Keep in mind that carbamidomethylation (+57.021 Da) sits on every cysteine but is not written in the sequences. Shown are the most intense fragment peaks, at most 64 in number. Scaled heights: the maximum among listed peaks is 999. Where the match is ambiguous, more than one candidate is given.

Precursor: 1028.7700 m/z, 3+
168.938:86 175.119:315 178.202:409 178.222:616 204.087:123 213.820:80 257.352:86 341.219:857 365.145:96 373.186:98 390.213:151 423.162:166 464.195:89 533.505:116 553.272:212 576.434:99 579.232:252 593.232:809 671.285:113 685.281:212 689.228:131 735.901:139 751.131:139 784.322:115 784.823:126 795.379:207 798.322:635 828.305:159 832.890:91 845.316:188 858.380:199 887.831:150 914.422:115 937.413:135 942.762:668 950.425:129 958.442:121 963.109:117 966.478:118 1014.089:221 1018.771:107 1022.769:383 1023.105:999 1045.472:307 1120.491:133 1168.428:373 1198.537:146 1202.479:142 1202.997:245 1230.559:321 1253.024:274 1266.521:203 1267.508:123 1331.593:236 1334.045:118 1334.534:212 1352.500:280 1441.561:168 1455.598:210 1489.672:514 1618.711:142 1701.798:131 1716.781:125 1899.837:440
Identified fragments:
y1 +R 175.119
y3 +SQ 390.213
y4 +Y 553.272
y6 +NQ 795.379
y7 +Y 958.442
y8 +S 1045.472
y10 +GQ 1230.559
y11 +T 1331.593
y13 +GT 1489.672
y14 +E 1618.711
y15(2+) +P 858.380
y17 +PS 1899.837
y17(2+) 950.425
y21(2+) 1120.491
y22(2+) +R 1198.537
b6 845.316
b6(2+) 423.162
b10(2+) 593.232
b12(2+) +PS 685.281
b14(2+) +PE 798.322
b22(2+) 1202.479
b23(2+) +Q 1266.521
b26(2+) +YSQ 1455.598
y3-17 373.186
b10-17 1168.428
b12-17 1352.500
parent-18(3+) 1022.769
parent-17(3+) 1023.105
int. SYN 365.145
Call: CDN(-nh3)CRRPGGEPSPEGTTGQSYNQYSQR, probability 70%
Measured neutral mass: 3083.288 Da

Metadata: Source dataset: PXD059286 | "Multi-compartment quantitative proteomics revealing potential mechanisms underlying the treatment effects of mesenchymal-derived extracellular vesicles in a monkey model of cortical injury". Sample organism: Macaca mulatta. Conditions of this sample: material: depleted plasma; health: cortical injury of primary motor cortex; time: 14 days after injury (before second infusion). Digestion of the proteins employed trypsin. Run on Orbitrap Fusion Lumos, fragmented with HCD.